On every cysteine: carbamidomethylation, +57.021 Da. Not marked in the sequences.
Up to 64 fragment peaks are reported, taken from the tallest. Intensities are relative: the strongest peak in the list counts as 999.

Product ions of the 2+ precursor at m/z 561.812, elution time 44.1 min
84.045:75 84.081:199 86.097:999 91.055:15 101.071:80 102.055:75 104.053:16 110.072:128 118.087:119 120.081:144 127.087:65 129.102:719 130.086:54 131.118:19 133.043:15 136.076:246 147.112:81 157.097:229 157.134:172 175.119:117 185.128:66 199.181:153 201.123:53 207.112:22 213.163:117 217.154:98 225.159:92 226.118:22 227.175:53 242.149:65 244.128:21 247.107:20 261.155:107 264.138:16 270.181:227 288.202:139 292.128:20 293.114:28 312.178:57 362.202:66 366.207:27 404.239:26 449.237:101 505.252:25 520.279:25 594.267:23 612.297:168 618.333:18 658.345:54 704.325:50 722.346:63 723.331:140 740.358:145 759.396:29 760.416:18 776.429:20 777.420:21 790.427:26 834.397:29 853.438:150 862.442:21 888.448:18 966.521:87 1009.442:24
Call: GVLLQYSTNK - confident, 99%
Chemical formula: C50H83N13O16
Protein match: Reelin (DPMN_131701, A0A9D4FR46)
Species: Dreissena polymorpha
Precursor neutral mass: 1121.609 Da
Order taken from the database: G1-V2
Interpreted peaks:
- 84.05: imm(Q-NH3)
- 84.08: imm(K-NH3)
- 86.10: imm(L/I)
- 101.07: imm(Q)
- 129.10: a2
- 130.09: y1-NH3
- 136.08: imm(Y)
- 147.11: y1
- 157.10: b2
- 199.18: int LL-CO
- 227.18: int LL
- 242.15: int LQ
- 244.13: y2-NH3
- 261.16: y2
- 270.18: b3
- 292.13: int QY
- 362.20: y3
- 449.24: y4
- 612.30: y5
- 722.35: y6-H2O
- 723.33: y6-NH3
- 740.36: y6
- 853.44: y7
- 966.52: y8

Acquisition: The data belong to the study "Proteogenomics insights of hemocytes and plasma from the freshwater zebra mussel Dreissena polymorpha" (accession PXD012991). The biological material was derived from Dreissena polymorpha. Proteins were cut into peptides with trypsin. These spectra were measured on Q Exactive.